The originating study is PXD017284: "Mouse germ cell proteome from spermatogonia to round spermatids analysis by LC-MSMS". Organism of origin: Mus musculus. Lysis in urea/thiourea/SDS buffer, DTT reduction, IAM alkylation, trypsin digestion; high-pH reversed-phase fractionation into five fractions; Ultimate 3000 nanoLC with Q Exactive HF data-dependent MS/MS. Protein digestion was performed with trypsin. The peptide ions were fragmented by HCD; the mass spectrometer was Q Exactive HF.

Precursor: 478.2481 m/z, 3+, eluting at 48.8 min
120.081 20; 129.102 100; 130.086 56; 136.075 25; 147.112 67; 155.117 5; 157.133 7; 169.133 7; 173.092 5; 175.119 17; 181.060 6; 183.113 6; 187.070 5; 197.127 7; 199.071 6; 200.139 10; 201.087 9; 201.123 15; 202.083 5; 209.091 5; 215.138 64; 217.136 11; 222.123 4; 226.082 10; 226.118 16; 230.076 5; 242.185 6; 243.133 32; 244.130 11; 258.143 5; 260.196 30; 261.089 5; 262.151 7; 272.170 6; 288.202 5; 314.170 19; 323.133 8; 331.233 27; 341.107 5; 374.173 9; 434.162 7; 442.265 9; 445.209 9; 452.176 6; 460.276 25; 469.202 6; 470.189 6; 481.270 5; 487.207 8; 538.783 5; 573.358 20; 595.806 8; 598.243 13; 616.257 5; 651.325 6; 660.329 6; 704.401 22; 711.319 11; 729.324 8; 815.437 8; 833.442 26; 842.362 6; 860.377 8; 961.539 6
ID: LENDKEMLEALK
Estimated confidence: secure, 99%
Modified residues: none
Formula: C61H105N15O22S
Monoisotopic mass: 1431.7279 Da
Share of listed intensity explained: 69%
Bond coverage: 11 of 11
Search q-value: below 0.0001
From protein: Conserved oligomeric Golgi complex subunit 6 (Cog6, Q8R3I3)
Residues whose order the peaks leave open: none
Fragment annotation:
147.112 → y1 +K
260.196 → y2 +L
331.233 → y3 +A
460.276 → y4 +E
573.358 → y5 +L
704.401 → y6 +M
833.442 → y7 +E
961.539 → y8 +K
481.270 → y8(2+)
538.783 → y9(2+) +D
595.806 → y10(2+) +N
660.329 → y11(2+) +E
243.133 → b2 +LE
860.377 → b7
129.102 → y1-H2O
130.086 → y1-NH3
242.185 → y2-H2O
442.265 → y4-H2O
815.437 → y7-H2O
651.325 → y11-H2O(2+)
842.362 → b7-H2O
215.138 → a2
173.092 → internal EA-CO
201.087 → internal EA
202.083 → internal ND-CO
230.076 → internal ND
244.130 → internal DK
258.143 → internal KE
261.089 → internal EM
314.170 → internal LEA
374.173 → internal EML
445.209 → internal MLEA